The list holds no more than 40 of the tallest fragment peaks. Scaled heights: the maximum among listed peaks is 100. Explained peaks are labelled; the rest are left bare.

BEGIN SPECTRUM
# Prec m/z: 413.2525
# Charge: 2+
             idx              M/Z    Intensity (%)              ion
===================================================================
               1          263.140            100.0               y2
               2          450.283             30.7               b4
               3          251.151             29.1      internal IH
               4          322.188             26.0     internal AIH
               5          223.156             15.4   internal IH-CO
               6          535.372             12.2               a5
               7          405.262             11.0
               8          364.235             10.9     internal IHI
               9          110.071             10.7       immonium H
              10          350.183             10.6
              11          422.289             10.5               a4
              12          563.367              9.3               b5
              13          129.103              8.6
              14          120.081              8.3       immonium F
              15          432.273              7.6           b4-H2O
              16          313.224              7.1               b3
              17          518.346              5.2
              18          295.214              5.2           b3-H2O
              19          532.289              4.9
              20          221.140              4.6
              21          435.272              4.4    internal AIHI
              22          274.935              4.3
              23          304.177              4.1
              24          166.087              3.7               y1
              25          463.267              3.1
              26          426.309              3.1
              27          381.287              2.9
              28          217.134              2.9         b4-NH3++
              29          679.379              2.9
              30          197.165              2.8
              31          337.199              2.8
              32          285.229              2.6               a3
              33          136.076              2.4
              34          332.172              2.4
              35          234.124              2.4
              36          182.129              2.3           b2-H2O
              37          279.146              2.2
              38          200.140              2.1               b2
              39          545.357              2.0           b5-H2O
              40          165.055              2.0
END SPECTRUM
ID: KAIHIPF, confident
Formula: C41H64N10O8
Monoisotopic mass: 824.4909 Da
Mass error: -0.5 ppm
Bond coverage: 5 of 6
From protein: Serine carboxypeptidase ctsa-1.1 (ctsa-1.1, P52717)
Organism: Caenorhabditis elegans
Cleavage: one end was not made by the enzyme
Residues whose order the peaks leave open: K1-A2

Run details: The sample derives from Caenorhabditis elegans. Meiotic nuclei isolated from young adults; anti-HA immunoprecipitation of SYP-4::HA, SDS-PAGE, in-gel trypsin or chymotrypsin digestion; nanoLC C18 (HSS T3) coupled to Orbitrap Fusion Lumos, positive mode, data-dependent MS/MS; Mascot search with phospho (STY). The sample: strain: syp-4::ha(ie29); gfp::cosa-1(meIs8); genotype: HA-tagged SYP-4, GFP-tagged COSA-1; material: meiotic nuclei from germline; time: young adult (48 hours after L1); medium: peptone-enriched nematode growth medium with E. coli OP50; treatment: bait: anti-HA antibody (SYP-4::HA); extract: anti-HA immunoprecipitation, in-gel digestion. Proteins were proteolysed with chymotrypsin.